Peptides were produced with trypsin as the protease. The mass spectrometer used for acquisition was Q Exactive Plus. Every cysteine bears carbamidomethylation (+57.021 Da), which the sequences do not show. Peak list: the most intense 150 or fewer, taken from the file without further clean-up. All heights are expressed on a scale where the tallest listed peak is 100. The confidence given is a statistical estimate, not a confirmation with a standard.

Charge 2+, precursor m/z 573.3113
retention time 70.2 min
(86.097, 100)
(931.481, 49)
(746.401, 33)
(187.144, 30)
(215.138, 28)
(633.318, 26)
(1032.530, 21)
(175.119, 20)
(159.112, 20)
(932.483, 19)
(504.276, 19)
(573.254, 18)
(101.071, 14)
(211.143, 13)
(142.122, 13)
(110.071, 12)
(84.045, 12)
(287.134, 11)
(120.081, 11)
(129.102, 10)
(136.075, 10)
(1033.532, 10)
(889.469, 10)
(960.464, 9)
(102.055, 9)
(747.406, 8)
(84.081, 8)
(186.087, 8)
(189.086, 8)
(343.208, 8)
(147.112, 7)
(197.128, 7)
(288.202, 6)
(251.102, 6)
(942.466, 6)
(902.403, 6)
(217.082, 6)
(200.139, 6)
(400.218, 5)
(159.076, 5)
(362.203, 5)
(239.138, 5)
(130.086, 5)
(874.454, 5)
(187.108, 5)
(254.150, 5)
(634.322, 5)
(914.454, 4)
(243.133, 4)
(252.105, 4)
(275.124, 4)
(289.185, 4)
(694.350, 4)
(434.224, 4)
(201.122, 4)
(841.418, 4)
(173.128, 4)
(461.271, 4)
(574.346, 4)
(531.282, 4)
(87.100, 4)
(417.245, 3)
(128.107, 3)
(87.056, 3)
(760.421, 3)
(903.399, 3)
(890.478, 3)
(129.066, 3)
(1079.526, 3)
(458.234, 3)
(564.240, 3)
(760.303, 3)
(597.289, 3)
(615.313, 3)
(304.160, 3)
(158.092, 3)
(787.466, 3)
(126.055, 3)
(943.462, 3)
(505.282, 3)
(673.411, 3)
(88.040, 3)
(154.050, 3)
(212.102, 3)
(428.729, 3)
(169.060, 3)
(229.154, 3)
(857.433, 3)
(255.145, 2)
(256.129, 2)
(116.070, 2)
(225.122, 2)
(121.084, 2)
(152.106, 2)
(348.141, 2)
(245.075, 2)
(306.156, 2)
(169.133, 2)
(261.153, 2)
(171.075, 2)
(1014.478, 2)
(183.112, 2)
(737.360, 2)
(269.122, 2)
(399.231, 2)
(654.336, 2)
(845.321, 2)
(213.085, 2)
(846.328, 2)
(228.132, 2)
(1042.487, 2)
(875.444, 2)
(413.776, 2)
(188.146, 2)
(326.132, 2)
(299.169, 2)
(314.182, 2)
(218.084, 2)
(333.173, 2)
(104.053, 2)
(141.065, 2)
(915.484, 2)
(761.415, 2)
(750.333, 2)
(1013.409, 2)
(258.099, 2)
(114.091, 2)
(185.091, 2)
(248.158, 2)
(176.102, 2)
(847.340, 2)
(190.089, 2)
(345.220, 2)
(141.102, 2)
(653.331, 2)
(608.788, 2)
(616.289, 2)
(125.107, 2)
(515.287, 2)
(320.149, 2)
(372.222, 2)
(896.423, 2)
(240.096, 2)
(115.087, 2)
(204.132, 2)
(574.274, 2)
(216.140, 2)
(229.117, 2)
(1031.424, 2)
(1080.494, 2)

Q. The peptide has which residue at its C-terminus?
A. R, that is, arginine.

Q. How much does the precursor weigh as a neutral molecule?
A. It comes to 1144.608 Da, via (m/z − 1.00728) × 2.

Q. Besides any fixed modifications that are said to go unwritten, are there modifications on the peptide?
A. None.

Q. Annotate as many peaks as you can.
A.
175.119: y1+ +R
304.160: y2+ +E
417.245: y3+ +L
504.276: y4+ +S
633.318: y5+ +E
746.401: y6+ +L
874.454: y7+ +Q
931.481: y8+ +G
1032.530: y9+ +T
215.138: b2+ +IT
400.218: b4+ +GQ
158.092: y1-NH3+
287.134: y2-NH3+
399.231: y3-H2O+
615.313: y5-H2O+
616.289: y5-NH3+
857.433: y7-NH3+
428.729: y7-H2O++
914.454: y8-NH3+
197.128: b2-H2O+
254.150: b3-H2O+
187.144: a2+
372.222: a4+
141.065: TG-H2O internal
159.076: TG internal
173.128: SL-CO internal
183.112: SL-H2O internal
186.087: GQ internal
189.086: ES-CO internal
201.122: SL internal
217.082: ES internal
225.122: LE-H2O internal
243.133: LE internal
299.169: GQL internal
84.045: E-H2O immonium
86.097: L/I immonium
101.071: Q immonium
102.055: E immonium
87.100: L/I immonium isotope
188.146: a2+ isotope
190.089: ES-CO internal isotope
216.140: b2+ isotope
218.084: ES internal isotope
505.282: y4+ isotope
634.322: y5+ isotope
747.406: y6+ isotope
932.483: y8+ isotope
1033.532: y9+ isotope

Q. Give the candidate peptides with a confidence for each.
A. ITGQLESLER
Confidence: high

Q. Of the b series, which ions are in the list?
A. b2 and b4.

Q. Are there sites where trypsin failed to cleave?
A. None present.

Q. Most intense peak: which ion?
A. The peak at m/z 86.097 is L/I immonium: the immonium ion of leucine or isoleucine.

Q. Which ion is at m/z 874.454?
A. It is y7+ at m/z 874.454: the last 7 residues (QLESLER), charge 1+.